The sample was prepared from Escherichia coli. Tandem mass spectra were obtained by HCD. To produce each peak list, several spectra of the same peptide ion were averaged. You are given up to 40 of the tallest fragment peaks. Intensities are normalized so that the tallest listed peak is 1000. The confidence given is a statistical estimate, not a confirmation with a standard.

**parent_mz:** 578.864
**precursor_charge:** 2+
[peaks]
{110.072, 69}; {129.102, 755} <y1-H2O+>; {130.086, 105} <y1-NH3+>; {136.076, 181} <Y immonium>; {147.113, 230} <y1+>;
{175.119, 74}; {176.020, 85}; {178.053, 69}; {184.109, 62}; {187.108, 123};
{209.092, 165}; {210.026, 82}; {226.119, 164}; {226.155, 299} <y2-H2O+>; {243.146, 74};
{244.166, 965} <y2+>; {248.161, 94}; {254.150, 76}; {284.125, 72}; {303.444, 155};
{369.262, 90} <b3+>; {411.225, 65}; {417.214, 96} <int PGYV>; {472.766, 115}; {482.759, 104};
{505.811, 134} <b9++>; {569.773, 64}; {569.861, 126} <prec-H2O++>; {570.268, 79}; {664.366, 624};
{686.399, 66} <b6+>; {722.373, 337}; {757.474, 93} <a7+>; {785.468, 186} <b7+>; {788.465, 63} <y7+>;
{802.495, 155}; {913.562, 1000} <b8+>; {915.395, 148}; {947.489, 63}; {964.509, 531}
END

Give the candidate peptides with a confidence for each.
- VLRPGYVKPK, confident, 99%